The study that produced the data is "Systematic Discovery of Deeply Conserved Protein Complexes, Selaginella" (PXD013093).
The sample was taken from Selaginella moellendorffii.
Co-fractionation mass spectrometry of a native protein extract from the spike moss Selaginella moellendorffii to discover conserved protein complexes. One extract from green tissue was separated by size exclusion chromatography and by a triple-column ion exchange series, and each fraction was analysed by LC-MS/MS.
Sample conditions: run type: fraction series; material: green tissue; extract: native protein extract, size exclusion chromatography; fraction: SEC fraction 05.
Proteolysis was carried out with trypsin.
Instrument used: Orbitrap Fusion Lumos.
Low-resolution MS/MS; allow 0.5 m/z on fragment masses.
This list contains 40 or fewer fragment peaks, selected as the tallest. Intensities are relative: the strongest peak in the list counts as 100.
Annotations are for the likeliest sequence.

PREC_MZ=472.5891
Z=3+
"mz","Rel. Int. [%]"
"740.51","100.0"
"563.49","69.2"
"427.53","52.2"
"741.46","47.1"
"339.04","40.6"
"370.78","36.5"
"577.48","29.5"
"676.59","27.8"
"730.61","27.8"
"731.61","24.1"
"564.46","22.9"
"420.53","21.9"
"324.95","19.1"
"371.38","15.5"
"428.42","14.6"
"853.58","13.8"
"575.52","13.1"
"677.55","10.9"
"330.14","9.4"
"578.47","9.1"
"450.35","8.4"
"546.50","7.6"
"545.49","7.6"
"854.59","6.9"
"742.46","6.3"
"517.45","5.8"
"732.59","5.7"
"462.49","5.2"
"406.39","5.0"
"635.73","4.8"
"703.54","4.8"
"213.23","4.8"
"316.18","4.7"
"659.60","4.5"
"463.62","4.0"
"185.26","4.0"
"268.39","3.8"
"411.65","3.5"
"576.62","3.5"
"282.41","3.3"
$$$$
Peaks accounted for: 462.49 y4+; 577.48 y5+; 740.51 y6+; 370.78 y6++; 853.58 y7+; 427.53 y7++; 450.35 b4+; 563.49 b5+; 282.41 b5++; 676.59 b6+; 339.04 b6++; 420.53 b7++; 545.49 b5-H2O+; 546.50 b5-NH3+; 659.60 b6-NH3+; 564.46 b5+ iso1; 578.47 y5+ iso1; 677.55 b6+ iso1; 741.46 y6+ iso1; 854.59 y7+ iso1
Best hit: QHALIIYDDLSK (99%)
Modified residues: none; Monoisotopic mass: 1414.7456 Da; Matched intensity: 74%; Protein's organism: Selaginella moellendorffii; Stretches of unproven order: Q1-L4, D9-K12